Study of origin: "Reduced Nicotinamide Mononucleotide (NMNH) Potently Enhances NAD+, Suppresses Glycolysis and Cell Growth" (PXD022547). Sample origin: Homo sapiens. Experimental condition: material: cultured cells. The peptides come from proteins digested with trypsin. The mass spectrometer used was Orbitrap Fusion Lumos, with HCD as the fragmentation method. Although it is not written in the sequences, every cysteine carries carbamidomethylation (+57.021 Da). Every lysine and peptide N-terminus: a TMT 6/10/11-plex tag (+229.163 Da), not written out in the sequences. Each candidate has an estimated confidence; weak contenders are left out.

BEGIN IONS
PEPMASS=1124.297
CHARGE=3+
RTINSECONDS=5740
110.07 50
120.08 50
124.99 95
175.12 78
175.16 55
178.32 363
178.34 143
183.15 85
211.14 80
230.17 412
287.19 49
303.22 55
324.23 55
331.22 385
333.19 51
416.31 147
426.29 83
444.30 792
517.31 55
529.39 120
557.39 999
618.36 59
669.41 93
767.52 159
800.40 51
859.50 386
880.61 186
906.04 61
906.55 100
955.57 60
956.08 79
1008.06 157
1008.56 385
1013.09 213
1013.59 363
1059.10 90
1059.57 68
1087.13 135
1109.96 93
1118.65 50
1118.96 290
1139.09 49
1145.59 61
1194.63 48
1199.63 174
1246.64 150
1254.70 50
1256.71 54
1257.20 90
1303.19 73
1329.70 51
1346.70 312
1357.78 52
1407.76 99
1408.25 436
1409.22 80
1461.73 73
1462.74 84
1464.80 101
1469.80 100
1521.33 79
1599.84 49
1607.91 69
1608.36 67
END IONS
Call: TIIPLISQCTPKVDFPQDQLTALTGR
How sure: near certain
Chemical formula: C145[13C]8H254N36[15N]2O44S
Monoisotopic mass: 3369.8736 Da
Explained intensity: 61%
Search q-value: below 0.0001
From protein: Malate dehydrogenase, mitochondrial (MDH2, P40926)
Location: 204-229
Protein's organism: Homo sapiens
Measured neutral mass: 3369.869 Da
Residues whose order the peaks leave open: P4-L5, S7-T10, P11-K12, P16-D18, Q19-L20, A22-L23, T24-G25
Labelled peaks:
120.08,Imm-F
175.12,y1
183.15,internal IP-CO
211.14,internal IP
230.17,whole tag
303.22,a1
324.23,internal IIP
331.22,b1
333.19,y3
416.31,a2
426.29,b2-H2O
444.30,b2
517.31,y5
529.39,a3
557.39,b3
618.36,y6
669.41,internal PKVD
767.52,b5
859.50,y8
880.61,b6
906.04,b12++
1008.06,y16++
1013.09,b14++
1013.59,b14++ isotope
1199.63,y11
1346.70,y12
1407.76,y23++
1461.73,y13
1462.74,y13 isotope